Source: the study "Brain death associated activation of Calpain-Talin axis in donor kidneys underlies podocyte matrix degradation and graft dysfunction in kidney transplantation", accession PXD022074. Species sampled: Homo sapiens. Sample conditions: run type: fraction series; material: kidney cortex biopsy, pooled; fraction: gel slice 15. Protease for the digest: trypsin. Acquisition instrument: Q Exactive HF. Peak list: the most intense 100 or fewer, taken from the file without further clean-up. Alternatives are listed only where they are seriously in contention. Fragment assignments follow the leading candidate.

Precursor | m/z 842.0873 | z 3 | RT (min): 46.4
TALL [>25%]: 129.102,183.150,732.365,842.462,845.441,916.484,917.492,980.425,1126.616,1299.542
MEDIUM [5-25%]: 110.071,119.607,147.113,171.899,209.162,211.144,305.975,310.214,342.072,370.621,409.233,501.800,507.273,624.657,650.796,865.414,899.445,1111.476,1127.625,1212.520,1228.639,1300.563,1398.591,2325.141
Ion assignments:
y1 +K: 147.113
y7: 865.414
y8 +D: 980.425
y9 +M: 1111.476
y10 +T: 1212.520
y11 +S: 1299.542
b6: 732.365
b7 +I: 845.441
b8 +A: 916.484
b9++ +P: 507.273
b10 +L: 1126.616
y1-H2O: 129.102
b8-NH3: 899.445
internal-PL-CO: 183.150
internal-PL: 211.144
internal-PLV: 310.214
b8 isotope: 917.492
b10 isotope: 1127.625
Sequence: KFAQEQIAPLVSTMDENSKMEK
Chance of being right: 99%
Mods: none | Calculated mass: 2523.2349 Da | Precursor error: +2.0 ppm | Matched intensity: 73% | Bonds covered: 11 of 21 | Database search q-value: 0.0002 | Protein: Short/branched chain specific acyl-CoA dehydrogenase, mitochondrial (ACADSB, P45954) | Location: 70-91